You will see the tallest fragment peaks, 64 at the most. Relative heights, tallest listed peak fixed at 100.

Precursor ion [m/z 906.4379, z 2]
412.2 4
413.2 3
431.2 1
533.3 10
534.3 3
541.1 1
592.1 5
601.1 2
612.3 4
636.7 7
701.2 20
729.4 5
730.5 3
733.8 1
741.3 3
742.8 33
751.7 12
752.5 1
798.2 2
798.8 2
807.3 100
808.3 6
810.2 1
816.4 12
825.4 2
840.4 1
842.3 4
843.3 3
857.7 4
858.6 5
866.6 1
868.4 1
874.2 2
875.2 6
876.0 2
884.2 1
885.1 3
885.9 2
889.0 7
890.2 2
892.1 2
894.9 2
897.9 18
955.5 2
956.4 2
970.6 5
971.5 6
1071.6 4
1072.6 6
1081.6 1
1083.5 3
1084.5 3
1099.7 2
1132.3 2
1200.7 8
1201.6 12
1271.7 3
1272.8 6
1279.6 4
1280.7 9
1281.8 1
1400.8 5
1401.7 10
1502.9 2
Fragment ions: y3 +TEY (412.2); y6 +EAE (741.3); y7 +T (842.3); y8 +L (955.5); y9 +Q (1083.5); y11 +PV (1279.6); b3 +[TMT6plex]-SSE (533.3); b5 +PV (729.4); b7 +QL (970.6); b8 +T (1071.6); b9 +E (1200.7); b10 +A (1271.7); b11 +E (1400.8); b3 iso1 (534.3); b5 iso1 (730.5)
Likeliest peptide: [TMT6plex]-SSEPVQLTEAETEY 99%
Modified residues: a TMT 6/10/11-plex tag on the N-terminus
Molecular formula: C75[13C]4H123N16[15N]O31
Monoisotopic mass: 1810.8675 Da
Precursor error: -3.5 ppm
Intensity explained: 16%
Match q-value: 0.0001
Cleavage: one end was not made by the enzyme
Stretches of unproven order: S1-E3, P4-V5, T12-Y14

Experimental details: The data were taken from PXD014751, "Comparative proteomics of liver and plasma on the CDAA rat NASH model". The sample comes from Rattus norvegicus. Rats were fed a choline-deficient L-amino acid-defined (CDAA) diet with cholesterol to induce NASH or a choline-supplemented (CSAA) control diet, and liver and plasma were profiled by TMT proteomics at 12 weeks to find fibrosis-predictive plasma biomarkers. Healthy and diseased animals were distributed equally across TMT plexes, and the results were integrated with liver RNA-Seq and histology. Enzyme: trypsin. Spectra were acquired by CID fragmentation; the instrument was Orbitrap Fusion Lumos. Low-resolution MS/MS; allow 0.5 m/z on fragment masses.